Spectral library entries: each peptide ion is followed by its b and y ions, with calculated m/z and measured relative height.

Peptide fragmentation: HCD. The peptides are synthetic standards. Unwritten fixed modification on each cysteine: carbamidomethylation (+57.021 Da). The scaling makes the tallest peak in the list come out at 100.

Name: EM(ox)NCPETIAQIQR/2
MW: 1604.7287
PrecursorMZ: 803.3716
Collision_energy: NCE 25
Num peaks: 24
175.1190 9 y1
277.0853 10 b2
303.1775 18 y2
391.1282 4 b3
416.2616 15 y3
528.2958 8 y9 2+
544.3202 17 y4
551.1589 17 b4
608.3112 8 y10 2+
615.3573 49 y5
665.3326 5 y11 2+
728.4413 15 y6
738.8503 2 y12 2+
777.2542 2 b6
829.4890 18 y7
878.3019 2 b7
958.5316 5 y8
991.3859 4 b8
1055.5844 100 y9
1062.4231 2 b9
1190.4817 2 b10
1215.6150 9 y10
1303.5657 2 b11
1329.6580 13 y11

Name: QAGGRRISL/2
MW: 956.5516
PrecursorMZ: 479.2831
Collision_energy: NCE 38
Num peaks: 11
132.1019 34 y1
200.1030 13 b2
219.1339 41 y2
313.6777 32 b6 2+
370.2197 19 b7 2+
379.7352 17 y7 2+
413.7357 100 b8 2+
415.2538 11 y8 2+
488.3191 14 y4
758.4631 12 y7
829.5002 8 y8

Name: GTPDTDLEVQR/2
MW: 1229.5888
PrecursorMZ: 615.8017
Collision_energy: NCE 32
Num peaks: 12
159.0764 6 b2
175.1190 6 y1
303.1775 6 y2
402.2459 11 y3
531.2885 19 y4
536.7671 100 y9 2+
587.2910 1 y10 2+
644.3726 24 y5
759.3995 21 y6
860.4472 48 y7
975.4742 41 y8
1072.5270 28 y9

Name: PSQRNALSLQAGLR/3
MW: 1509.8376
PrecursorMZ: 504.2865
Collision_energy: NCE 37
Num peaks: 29
175.1190 60 y1
185.0921 8 b2
235.1295 1 b4 2+
288.2030 5 y2
292.1510 21 b5 2+
313.1506 1 b3
327.6695 61 b6 2+
345.2245 40 y3
384.2116 9 b7 2+
416.2616 95 y4
427.7276 15 b8 2+
429.2638 4 y8 2+
464.7823 5 y9 2+
469.2518 9 b4
484.2696 1 b9 2+
544.3202 100 y5
583.2947 24 b5
599.8544 6 y11 2+
654.3318 54 b6
657.4042 45 y6
663.8837 18 y12 2+
707.3997 84 y13 2+
744.4363 96 y7
767.4158 19 b7
854.4479 28 b8
857.5203 9 y8
928.5574 4 y9
967.5320 10 b9
1042.6003 6 y10

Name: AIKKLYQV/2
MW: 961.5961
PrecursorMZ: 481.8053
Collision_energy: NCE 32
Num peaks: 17
118.0863 21 y1
185.1284 31 b2
246.1448 14 y2
313.2234 3 b3
359.2365 3 b6 2+
389.7447 14 y6 2+
409.2082 6 y3
423.2658 6 b7 2+
441.3184 9 b4
446.2867 16 y7 2+
522.2922 2 y4
554.4025 20 b5
650.3872 30 y5
717.4658 18 b6
778.4822 100 y6
845.5244 8 b7
891.5662 3 y7

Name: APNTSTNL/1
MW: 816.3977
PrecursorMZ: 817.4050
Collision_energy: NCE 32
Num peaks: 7
169.0972 60 b2
246.1448 18 y2
283.1401 41 b3
384.1878 100 b4
471.2198 49 b5
572.2675 36 b6
746.3679 42 y7

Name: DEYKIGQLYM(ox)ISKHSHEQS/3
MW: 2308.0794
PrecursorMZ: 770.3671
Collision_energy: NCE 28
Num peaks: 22
234.1084 22 y2
245.0768 56 b2
408.1401 22 b3
500.2100 22 y4
536.2351 11 b4
587.2420 11 y5
600.2773 11 y10 2+
629.2946 22 b10 2+
649.3192 44 b5
681.8090 22 y11 2+
706.3406 22 b6
724.3009 22 y6
830.8911 100 y14 2+
834.3992 22 b7
852.3959 22 y7
887.4330 89 y15 2+
939.4279 22 y8
947.4833 22 b8
951.4805 33 y16 2+
973.9751 22 b16 2+
1033.0122 11 y17 2+
1038.4963 22 b17 2+

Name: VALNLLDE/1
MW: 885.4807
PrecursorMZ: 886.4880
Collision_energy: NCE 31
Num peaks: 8
171.1128 41 b2
263.0874 17 y2
284.1969 38 b3
376.1714 9 y3
398.2398 100 b4
489.2555 11 y4
511.3239 83 b5
624.4079 19 b6

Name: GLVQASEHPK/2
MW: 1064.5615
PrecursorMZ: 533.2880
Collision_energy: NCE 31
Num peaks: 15
147.1128 24 y1
171.1128 42 b2
244.1656 28 y2
270.1812 23 b3
381.2245 7 y3
398.7010 9 y7 2+
448.2352 37 y8 2+
469.2769 5 b5
504.7773 10 y9 2+
510.2671 4 y4
597.2991 35 y5
668.3362 100 y6
796.3948 70 y7
822.4105 10 b8
895.4632 28 y8

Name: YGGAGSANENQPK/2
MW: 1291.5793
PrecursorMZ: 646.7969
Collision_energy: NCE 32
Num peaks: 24
147.1128 6 y1
221.0921 43 b2
244.1656 58 y2
278.1135 94 b3
349.1506 13 b4
372.2242 9 y3
400.6985 2 y7 2+
406.1721 4 b5
444.2145 3 y8 2+
472.7253 2 y9 2+
486.2671 18 y4
493.2041 3 b6
536.7545 3 y11 2+
565.2653 5 y12 2+
615.3097 16 y5
729.3526 45 y6
800.3897 50 y7
807.3268 2 b9
887.4218 37 y8
944.4432 100 y9
1015.4803 19 y10
1049.4282 3 b11
1072.5018 23 y11
1129.5232 37 y12

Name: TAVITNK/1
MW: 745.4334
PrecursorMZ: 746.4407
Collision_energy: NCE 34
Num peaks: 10
147.1128 13 y1
173.0921 48 b2
261.1557 38 y2
272.1605 100 b3
362.2034 74 y3
385.2445 15 b4
475.2875 36 y4
486.2922 7 b5
574.3559 11 y5
645.3930 2 y6

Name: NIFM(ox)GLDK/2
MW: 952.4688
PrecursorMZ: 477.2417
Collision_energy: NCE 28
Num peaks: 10
147.1128 3 y1
228.1343 18 b2
262.1397 5 y2
363.6782 4 y6 2+
375.2027 2 b3
420.2202 4 y7 2+
432.2453 11 y4
579.2807 14 y5
726.3491 100 y6
839.4332 3 y7

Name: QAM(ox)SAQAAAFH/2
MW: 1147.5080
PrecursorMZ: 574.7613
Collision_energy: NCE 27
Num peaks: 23
156.0768 100 y1
200.1030 30 b2
303.1452 50 y2
322.6612 2 y6 2+
347.1384 16 b3
358.1797 2 y7 2+
374.1823 52 y3
434.1704 5 b4
445.2194 50 y4
475.2134 24 y9 2+
505.2075 9 b5
510.7320 7 y10 2+
516.2565 82 y5
633.2661 2 b6
644.3151 67 y6
704.3032 2 b7
715.3522 46 y7
775.3403 3 b8
802.3842 83 y8
846.3774 4 b9
949.4196 40 y9
993.4459 2 b10
1020.4567 7 y10

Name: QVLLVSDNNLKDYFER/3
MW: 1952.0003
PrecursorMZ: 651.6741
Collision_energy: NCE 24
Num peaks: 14
228.1343 15 b2
341.2183 8 b3
454.3024 3 b4
553.3708 1 b5
599.7962 9 y9 2+
614.2933 4 y4
657.3097 6 y10 2+
700.8257 84 y11 2+
729.3203 5 y5
750.3599 100 y12 2+
806.9019 46 y13 2+
857.4152 4 y6
863.4440 77 y14 2+
912.9781 4 y15 2+